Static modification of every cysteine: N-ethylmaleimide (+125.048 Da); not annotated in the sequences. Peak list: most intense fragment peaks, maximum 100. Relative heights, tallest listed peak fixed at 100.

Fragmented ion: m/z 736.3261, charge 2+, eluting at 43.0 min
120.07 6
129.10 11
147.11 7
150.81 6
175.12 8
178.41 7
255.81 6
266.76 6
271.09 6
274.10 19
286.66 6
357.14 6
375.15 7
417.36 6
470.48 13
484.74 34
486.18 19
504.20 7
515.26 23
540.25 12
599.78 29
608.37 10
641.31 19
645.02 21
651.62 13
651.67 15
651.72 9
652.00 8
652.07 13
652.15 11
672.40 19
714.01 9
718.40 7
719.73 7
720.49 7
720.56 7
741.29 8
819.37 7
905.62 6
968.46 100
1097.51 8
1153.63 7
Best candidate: TGDTEPCKPNER
Probability: 90%
Modifications: only the fixed ones
Formula: C59H94N18O24S
Theoretical neutral mass: 1470.6409 Da
Mass error: -2.2 ppm
Explained intensity: 49%
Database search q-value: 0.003
Protein: RNA helicase (Mtr4, Q9Y134)
Protein positions: 725-736
Organism: Drosophila melanogaster
Measured neutral mass: 1470.638 Da
Order not shown by the fragments: T1-D3, P6-K8, P9-E11
Peak assignments: {"175.12": "y1", "274.10": "b3", "357.14": "b4-H2O", "375.15": "b4", "484.74": "y7²⁺", "486.18": "b5-H2O", "504.20": "b5", "515.26": "y4", "540.25": "y8-H2O²⁺", "599.78": "y9²⁺", "968.46": "y7", "1097.51": "y8"}

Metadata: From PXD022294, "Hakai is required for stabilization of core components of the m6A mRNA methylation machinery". The sample was sourced from Drosophila melanogaster. Experimental condition: strain: S2R+; material: cells; genotype: control knockdown (lacZ dsRNA). Enzyme: trypsin. Fragmentation was carried out by HCD, with Q Exactive Plus as the instrument.